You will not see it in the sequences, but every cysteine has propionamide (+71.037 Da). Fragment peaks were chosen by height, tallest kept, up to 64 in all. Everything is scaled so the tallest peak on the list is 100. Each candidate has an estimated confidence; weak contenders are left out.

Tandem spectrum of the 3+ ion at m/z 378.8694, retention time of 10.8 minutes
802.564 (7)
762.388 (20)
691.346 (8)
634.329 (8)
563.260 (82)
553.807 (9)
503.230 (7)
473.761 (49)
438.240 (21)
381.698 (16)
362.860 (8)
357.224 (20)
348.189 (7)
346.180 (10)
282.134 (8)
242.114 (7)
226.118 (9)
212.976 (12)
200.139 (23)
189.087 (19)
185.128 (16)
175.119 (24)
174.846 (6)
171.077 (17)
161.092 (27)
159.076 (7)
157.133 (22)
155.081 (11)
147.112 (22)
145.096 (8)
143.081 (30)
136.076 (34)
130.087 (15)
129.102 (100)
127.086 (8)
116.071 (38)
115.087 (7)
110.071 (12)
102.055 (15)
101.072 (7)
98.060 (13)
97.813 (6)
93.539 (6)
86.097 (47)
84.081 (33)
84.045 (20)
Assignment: STALAKP[+15.9949]QM[+15.9949]R (75%)
Neutral mass: 1133.586 Da
Fragment ions: 175.119 = y1; 563.260 = y4; 282.134 = y4++; 691.346 = y5; 346.180 = y5++; 762.388 = y6; 381.698 = y6++; 438.240 = y7++; 473.761 = y8++; 189.087 = b2; 171.077 = b2-H2O; 242.114 = b3-H2O; 161.092 = a2; 84.045 = imm Q-NH3; 84.081 = imm K-NH3; 86.097 = imm L/I; 101.072 = imm Q

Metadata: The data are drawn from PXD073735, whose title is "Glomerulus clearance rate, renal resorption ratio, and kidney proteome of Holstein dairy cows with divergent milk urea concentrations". The sample is from Bos taurus. Sample details: strain: German Holstein; material: kidney cortex and medulla; medium: total mixed ration, 15% crude protein. Peptides were generated by digestion with trypsin. Acquisition was done on Q Exactive HF.